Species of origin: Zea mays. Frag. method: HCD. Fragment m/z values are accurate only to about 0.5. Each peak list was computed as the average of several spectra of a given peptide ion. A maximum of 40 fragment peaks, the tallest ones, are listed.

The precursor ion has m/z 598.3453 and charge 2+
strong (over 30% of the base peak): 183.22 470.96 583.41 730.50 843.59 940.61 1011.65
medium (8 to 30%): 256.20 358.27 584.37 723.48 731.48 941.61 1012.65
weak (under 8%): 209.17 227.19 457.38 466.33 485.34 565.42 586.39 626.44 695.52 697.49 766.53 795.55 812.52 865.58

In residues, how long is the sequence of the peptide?
11 residues long.

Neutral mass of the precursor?
The neutral mass is 1194.676 Da, from (m/z − 1.00728) × 2.

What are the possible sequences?
AIAPLFVEHAK (confident)

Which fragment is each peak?
b3 = 256.20, y8(2+) = 470.96, y5-H2O = 565.42, y5 = 583.41, y5 iso1 = 584.37, b7-NH3 = 695.52, y6 = 730.50, y6 iso1 = 731.48, y7 = 843.59, y8 = 940.61, y8 iso1 = 941.61, y9 = 1011.65, y9 iso1 = 1012.65

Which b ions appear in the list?
b3.

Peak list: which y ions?
y5, y6, y7, y8 and y9.